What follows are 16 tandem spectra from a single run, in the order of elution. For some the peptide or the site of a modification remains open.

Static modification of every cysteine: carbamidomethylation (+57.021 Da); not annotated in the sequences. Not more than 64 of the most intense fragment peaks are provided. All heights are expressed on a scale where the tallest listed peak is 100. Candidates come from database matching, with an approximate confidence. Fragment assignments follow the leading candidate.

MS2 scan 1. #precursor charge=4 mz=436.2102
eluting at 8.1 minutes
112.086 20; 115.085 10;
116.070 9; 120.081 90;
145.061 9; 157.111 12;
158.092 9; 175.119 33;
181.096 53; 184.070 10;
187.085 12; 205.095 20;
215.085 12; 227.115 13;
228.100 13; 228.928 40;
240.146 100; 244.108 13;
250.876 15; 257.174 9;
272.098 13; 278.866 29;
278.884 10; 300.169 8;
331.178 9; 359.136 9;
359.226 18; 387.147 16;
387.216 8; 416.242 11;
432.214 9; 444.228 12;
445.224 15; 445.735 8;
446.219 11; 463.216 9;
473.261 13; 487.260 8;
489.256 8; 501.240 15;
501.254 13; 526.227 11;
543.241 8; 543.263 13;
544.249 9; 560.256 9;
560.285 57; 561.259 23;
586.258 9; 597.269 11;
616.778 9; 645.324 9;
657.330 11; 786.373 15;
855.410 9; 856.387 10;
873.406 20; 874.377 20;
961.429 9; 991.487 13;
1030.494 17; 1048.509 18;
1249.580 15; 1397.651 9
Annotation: none made
What it could be: no confident match

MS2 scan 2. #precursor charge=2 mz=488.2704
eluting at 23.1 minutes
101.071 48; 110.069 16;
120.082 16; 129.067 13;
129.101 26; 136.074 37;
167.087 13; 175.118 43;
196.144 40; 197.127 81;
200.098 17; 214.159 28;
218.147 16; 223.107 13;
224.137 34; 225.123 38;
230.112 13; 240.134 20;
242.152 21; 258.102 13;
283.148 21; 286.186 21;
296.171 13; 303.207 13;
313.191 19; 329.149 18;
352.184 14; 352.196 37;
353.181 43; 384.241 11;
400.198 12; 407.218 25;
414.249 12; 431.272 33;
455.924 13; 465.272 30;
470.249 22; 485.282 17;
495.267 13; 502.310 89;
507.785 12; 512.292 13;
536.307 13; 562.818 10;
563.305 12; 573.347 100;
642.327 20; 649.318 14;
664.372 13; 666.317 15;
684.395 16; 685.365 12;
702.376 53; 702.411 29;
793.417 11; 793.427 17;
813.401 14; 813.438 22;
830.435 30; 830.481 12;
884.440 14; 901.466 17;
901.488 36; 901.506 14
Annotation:
175.118 y1
573.347 y4
702.376 y5
830.481 y6
685.365 y5-NH3
What it could be:
1. GSKEERLR at M+1 - weak, 40%

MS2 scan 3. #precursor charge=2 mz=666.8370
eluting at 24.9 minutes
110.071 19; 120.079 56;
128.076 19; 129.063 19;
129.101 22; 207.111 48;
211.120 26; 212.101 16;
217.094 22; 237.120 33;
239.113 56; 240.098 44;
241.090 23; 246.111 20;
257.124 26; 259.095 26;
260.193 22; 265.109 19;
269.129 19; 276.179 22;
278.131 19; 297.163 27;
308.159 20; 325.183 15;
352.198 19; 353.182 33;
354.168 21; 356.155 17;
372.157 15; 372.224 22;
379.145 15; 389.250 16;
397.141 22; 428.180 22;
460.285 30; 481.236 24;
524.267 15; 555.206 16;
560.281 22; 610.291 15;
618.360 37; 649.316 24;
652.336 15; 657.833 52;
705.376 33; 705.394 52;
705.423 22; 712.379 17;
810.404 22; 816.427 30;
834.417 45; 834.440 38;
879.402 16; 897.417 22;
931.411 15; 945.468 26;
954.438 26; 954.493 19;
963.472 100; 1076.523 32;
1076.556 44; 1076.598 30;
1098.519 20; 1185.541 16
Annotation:
389.250 y3
460.285 y4
618.360 y6
705.394 y7
834.440 y8
963.472 y9
1076.556 y10
257.124 b2
372.224 y3-NH3
816.427 y8-H2O
945.468 y9-H2O
239.113 b2-H2O
240.098 b2-NH3
352.198 b3-H2O
353.182 b3-NH3
481.236 b4-H2O
610.291 b5-H2O
657.833 prec-H2O^2
What it could be:
1. QQLEESSAALTR - very strong, 99%
Monoisotopic mass: 1331.6681 Da | Source protein: Centrosomal protein of 131 kDa (Cep131, Q62036) | Residues the ladder does not order: S7-A8, L10-R12

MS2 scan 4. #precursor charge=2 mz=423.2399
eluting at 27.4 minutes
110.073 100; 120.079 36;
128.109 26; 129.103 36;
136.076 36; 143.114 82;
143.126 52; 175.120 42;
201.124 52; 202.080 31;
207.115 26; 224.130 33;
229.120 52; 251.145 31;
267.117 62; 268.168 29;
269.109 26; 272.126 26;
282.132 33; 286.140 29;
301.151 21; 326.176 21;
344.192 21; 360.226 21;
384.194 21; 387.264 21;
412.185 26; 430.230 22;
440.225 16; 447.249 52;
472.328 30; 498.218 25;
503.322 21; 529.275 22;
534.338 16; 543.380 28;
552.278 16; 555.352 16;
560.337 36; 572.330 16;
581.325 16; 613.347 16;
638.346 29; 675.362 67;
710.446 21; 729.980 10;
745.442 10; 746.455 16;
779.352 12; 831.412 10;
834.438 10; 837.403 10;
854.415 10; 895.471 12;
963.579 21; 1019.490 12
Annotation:
360.226 y3
447.249 y4
224.130 y4^2
560.337 y5
675.362 y6
286.140 b3
129.103 y1-H2O
430.230 y4-NH3
143.114 a2
What it could be:
1. GLDISNVK - weak, 60%

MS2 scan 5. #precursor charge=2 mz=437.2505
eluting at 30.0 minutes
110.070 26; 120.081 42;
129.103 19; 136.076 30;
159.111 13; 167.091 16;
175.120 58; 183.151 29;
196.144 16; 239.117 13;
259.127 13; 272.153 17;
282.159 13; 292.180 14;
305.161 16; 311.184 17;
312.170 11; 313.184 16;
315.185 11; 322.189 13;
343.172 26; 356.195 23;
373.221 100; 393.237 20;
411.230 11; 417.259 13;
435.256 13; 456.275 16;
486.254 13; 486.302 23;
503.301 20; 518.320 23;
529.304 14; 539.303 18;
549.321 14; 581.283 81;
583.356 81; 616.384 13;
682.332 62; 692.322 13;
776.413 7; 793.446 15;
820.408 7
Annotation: none made
What it could be: unidentified

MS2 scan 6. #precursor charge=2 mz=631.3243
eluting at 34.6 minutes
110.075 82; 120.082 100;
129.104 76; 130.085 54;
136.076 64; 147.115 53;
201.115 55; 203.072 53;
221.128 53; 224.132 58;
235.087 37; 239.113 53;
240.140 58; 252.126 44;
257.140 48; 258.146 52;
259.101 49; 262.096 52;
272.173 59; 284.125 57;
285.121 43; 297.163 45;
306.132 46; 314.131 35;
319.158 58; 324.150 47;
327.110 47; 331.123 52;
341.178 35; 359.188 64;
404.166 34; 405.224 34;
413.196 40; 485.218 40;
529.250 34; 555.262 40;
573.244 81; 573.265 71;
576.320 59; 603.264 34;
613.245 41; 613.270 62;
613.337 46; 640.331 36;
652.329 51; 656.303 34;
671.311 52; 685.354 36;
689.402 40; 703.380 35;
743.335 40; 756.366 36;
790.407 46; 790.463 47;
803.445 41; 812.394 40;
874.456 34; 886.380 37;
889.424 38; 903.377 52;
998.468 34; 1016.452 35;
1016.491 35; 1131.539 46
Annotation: none made
What it could be: no reliable match

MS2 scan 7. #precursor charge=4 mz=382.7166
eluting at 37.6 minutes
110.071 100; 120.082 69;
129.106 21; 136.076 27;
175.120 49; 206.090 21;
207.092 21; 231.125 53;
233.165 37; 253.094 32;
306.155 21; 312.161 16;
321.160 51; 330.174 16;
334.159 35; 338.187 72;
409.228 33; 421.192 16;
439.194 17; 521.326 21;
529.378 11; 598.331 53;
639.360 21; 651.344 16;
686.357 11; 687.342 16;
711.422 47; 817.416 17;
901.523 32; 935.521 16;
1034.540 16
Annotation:
175.120 y1
338.187 y2
598.331 y4
711.422 y5
935.521 y7
817.416 b7
409.228 b7^2
321.160 y2-NH3
253.094 internal HD
439.194 internal HDVS
110.071 Imm-H
120.082 Imm-F
136.076 Imm-Y
What it could be:
1. LKHDVSHLFIYR - strong, 90%
Monoisotopic mass: 1526.8358 Da | Source protein: Disintegrin and metalloproteinase domain-containing protein 29 (Adam29, Q811Q4) | Residues the ladder does not order: L1-V5, S6-H7, F9-I10

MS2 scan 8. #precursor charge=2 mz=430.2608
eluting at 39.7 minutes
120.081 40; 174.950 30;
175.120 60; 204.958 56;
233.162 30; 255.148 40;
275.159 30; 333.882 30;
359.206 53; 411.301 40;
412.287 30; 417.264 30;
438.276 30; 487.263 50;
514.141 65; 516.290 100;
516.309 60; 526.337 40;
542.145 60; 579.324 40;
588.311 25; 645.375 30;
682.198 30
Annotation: none made
What it could be: unknown

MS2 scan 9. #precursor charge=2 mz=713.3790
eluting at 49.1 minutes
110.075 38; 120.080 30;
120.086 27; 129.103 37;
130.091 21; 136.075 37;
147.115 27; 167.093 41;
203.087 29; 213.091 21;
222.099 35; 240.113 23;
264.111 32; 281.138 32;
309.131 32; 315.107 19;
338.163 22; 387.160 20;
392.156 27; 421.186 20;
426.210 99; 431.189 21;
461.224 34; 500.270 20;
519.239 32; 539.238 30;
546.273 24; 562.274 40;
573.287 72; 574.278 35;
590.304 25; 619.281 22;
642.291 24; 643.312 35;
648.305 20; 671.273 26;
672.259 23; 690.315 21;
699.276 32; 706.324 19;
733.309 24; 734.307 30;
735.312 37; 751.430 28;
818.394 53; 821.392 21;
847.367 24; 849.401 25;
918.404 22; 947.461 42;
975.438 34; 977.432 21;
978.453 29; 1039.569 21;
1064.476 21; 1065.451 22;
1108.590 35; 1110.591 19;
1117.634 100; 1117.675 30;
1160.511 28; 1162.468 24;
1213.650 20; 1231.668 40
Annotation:
147.115 y1
500.270 b4
129.103 y1-H2O
120.080 Imm-F
136.075 Imm-Y
What it could be:
1. KLEEQIIDFYK - weak, 55%

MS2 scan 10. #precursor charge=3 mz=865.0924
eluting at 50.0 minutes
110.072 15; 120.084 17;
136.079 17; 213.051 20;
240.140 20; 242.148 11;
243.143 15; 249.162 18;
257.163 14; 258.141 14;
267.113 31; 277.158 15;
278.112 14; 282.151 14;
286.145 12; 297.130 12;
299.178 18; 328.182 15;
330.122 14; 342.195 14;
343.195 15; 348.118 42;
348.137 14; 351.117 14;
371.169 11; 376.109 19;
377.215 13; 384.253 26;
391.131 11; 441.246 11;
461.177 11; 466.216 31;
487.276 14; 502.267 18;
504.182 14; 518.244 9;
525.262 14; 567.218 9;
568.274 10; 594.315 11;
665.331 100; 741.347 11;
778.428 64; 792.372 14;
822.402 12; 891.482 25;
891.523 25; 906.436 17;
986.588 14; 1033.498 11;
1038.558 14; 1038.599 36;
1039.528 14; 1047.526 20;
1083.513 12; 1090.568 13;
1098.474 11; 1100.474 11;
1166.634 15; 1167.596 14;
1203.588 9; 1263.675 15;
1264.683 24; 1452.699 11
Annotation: none made
What it could be: no reliable match

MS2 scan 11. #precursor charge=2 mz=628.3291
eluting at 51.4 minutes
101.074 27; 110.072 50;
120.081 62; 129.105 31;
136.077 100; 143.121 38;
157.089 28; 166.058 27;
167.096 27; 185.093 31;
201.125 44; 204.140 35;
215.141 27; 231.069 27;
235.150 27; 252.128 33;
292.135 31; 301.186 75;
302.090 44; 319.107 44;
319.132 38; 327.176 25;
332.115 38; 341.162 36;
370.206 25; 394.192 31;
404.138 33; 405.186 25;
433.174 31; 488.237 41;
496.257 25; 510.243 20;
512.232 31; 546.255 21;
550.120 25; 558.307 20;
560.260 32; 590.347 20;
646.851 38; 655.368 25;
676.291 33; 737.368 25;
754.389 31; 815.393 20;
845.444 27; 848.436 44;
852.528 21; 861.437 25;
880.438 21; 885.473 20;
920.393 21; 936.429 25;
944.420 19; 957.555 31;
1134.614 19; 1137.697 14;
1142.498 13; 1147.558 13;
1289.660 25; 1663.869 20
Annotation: none made
What it could be: no reliable match

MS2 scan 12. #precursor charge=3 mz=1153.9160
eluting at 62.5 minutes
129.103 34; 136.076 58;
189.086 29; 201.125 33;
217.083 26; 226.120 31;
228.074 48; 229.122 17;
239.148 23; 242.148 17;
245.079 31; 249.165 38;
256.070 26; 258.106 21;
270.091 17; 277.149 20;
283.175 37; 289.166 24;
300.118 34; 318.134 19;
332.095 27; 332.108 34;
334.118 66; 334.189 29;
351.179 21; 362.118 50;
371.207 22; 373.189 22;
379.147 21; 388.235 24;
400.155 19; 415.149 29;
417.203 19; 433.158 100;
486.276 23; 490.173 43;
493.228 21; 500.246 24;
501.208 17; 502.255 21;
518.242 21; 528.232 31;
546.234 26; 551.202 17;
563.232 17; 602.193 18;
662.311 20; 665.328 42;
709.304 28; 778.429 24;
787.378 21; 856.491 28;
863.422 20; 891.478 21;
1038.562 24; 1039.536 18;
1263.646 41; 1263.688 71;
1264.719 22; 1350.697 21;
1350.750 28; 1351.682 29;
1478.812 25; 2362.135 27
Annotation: none made
What it could be: not identified

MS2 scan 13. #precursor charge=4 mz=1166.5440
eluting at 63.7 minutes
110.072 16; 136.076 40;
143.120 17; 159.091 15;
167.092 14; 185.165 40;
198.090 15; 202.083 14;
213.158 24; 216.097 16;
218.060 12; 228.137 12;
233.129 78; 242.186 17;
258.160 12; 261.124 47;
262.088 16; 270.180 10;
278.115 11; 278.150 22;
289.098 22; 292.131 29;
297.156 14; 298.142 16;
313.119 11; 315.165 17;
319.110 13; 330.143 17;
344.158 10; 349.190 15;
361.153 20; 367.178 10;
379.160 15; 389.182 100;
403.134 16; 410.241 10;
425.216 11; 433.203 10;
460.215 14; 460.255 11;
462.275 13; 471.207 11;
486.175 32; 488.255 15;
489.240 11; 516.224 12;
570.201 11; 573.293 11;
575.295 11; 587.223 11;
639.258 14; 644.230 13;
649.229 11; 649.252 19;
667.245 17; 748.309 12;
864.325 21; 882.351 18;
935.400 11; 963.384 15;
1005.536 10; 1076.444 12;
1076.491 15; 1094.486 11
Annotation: none made
What it could be: no reliable match

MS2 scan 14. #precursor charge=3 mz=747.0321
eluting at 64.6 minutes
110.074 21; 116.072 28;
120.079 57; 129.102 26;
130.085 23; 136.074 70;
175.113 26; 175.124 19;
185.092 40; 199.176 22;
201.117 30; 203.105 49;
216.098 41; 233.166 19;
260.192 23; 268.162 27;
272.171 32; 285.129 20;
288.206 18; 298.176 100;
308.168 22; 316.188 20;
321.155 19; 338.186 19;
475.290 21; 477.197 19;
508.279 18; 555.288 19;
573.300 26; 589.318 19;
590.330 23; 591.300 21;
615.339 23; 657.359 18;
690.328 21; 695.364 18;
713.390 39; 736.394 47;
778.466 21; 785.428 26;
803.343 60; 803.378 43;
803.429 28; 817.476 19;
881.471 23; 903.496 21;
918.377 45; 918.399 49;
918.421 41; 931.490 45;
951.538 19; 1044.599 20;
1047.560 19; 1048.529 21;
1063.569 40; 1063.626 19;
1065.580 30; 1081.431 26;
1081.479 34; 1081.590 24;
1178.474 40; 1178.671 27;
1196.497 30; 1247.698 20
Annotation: none made
What it could be: none found

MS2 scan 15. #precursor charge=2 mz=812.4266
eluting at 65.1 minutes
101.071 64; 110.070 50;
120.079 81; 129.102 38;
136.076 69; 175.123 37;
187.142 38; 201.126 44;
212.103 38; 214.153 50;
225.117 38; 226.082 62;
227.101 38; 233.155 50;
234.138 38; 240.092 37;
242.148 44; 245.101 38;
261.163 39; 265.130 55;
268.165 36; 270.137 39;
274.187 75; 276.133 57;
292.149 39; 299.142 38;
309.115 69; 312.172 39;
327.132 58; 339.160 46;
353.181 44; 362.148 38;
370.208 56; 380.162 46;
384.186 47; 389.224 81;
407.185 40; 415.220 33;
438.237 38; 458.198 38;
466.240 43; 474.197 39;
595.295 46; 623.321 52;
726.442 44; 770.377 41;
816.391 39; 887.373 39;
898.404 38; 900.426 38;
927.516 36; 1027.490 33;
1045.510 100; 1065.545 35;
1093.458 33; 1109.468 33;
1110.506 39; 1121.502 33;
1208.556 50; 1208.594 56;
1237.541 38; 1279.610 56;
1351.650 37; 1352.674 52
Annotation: none made
What it could be: no confident match

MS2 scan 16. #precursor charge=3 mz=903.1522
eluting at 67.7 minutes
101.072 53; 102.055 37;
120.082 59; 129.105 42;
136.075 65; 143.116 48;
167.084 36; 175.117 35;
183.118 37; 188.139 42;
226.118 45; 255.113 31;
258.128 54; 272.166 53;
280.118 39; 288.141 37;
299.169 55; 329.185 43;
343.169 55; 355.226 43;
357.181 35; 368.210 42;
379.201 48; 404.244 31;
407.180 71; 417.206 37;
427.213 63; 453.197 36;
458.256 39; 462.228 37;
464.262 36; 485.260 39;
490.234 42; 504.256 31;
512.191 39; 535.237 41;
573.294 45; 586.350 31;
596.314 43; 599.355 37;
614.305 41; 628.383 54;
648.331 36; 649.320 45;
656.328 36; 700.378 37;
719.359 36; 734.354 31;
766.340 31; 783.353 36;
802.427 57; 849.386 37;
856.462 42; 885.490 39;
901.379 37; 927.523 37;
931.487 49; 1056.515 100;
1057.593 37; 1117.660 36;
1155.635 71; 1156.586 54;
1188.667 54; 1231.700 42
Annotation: none made
What it could be: no reliable match

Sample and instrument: Species of origin: Mus musculus. The study seeks interaction partners of the testis serine protease PRSS37. GFP immunoprecipitations from testis lysates of PRSS37-EGFP knock-in heterozygous mice (three) were compared with those from pAcr-EGFP transgenic mice (three), which served as negative controls for nonspecific binding to anti-GFP beads. Sample details: material: testis; genotype: PRSS37-EGFP knock-in heterozygous; extract: anti-GFP immunoprecipitation. Digested with trypsin. The mass spectrometer used for acquisition was TripleTOF 5600.